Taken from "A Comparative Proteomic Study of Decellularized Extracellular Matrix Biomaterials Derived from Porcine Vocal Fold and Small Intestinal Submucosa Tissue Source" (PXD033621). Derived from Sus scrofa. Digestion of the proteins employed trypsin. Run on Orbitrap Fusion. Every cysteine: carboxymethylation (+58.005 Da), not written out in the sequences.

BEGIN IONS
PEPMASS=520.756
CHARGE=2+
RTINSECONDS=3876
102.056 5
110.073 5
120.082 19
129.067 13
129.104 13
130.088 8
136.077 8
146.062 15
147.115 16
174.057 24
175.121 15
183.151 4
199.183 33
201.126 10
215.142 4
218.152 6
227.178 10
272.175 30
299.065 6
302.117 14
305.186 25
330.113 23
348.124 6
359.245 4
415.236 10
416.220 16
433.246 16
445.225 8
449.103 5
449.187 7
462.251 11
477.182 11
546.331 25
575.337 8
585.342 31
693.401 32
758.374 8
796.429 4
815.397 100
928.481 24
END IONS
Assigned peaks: y1 +K = 147.12, y2 +A = 218.15, y3 +S = 305.19, y4 +Q = 433.25, y5 +L = 546.33, y6 +F = 693.40, b2 +EW(diox) = 348.12, y1-H2O = 129.10, y1-NH3 = 130.09, y2-NH3 = 201.13, y4-H2O = 415.24, y4-NH3 = 416.22, b2-H2O = 330.11, b3-H2O = 477.18, a1 = 102.06, imm(F) = 120.08
Match: EW(diox)FLQSAK (90%)
Calculated monoisotopic mass: 1039.4975 Da | Explained intensity: 38% | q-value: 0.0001 | Order taken from the database: E1-W2